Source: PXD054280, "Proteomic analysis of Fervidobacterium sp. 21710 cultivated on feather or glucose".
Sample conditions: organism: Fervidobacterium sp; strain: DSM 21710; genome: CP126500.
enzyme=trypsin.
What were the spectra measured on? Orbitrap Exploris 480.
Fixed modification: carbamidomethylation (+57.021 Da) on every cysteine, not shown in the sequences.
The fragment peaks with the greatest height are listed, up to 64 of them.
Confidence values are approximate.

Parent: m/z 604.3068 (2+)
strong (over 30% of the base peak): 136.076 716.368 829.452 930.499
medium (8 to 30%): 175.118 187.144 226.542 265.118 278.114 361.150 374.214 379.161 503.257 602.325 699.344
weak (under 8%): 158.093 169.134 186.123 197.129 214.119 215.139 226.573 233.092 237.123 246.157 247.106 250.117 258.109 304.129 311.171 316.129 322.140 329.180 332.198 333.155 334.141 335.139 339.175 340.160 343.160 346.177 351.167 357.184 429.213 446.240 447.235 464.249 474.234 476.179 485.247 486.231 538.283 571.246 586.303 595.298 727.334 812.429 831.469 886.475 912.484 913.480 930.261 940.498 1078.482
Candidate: GGYTINVEQAR, probability 99%
Modifications: none; Theoretical neutral mass: 1206.5993 Da; Error: -0.2 ppm; Matched intensity: 88%; Bonds covered: 8 of 10; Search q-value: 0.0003
Fragment ions: y1 (175.118) | y2 (246.157) | y3 (374.214) | y4 (503.257) | y5 (602.325) | y6 (716.368) | y7 (829.452) | y8 (930.499) | b3 (278.114) | b4 (379.161) | y1-NH3 (158.093) | y3-NH3 (357.184) | y4-H2O (485.247) | y4-NH3 (486.231) | y6-NH3 (699.344) | y7-NH3 (812.429) | y8-H2O (912.484) | y8-NH3 (913.480) | y9-H2O++ (538.283) | b4-H2O (361.150) | b5-H2O (474.234) | a3 (250.117) | a4 (351.167) | precursor-H2O++ (595.298) | int(NV-CO) (186.123) | int(TI-CO) (187.144) | int(TI-H2O) (197.129) | int(NV) (214.119) | int(TI) (215.139) | int(YT-CO) (237.123) | int(YT-H2O) (247.106) | int(EQ) (258.109) | int(YT) (265.118) | int(GYT-H2O) (304.129) | int(TIN-H2O) (311.171) | int(GYT) (322.140) | int(TIN) (329.180) | int(NVE) (343.160) | Y immonium (136.076)